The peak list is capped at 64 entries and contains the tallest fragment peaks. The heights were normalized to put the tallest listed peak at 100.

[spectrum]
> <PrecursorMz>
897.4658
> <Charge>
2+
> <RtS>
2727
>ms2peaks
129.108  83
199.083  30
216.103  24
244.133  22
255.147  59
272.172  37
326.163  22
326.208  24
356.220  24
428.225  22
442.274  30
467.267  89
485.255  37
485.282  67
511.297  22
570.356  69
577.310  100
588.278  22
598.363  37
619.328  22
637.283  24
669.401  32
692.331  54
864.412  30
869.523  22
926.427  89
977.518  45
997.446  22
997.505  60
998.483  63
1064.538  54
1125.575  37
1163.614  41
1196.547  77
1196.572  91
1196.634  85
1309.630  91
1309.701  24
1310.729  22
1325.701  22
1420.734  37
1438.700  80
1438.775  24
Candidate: GGLKEIAQAYADSFAPR
ID confidence: very strong
Mods: none
Formula: C80H124N22O25
Theoretical neutral mass: 1792.9108 Da
Mass error: +3.5 ppm
Intensity explained: 53%
Cleavages seen: 9 of 16
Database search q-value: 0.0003
Residues whose order the peaks leave open: G1-K4, Y10-A11, S13-A15, P16-R17
Ions assigned: y2-NH3 (255.147), y2 (272.172), b4 (356.220), internal-KEIA (442.274), b5-H2O (467.267), b5 (485.282), a6 (570.356), y5 (577.310), b6 (598.363), b7 (669.401), y6 (692.331), y8 (926.427), y9 (997.446), y10 (1125.575), y11 (1196.572), y12 (1309.630), y13-H2O (1420.734), y13 (1438.700)

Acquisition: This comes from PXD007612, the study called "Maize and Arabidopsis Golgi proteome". Organisms in this study: Arabidopsis thaliana and Zea mays. The study compares the proteomes of ER and Golgi membranes isolated by flotation centrifugation from etiolated maize coleoptiles and young Arabidopsis leaves, focusing on cell wall synthesis enzymes. Maize Golgi membranes were further separated by free-flow electrophoresis into fractions to examine how the proteins are distributed across them. Proteins were subjected to digestion with trypsin. Run on TripleTOF 5600.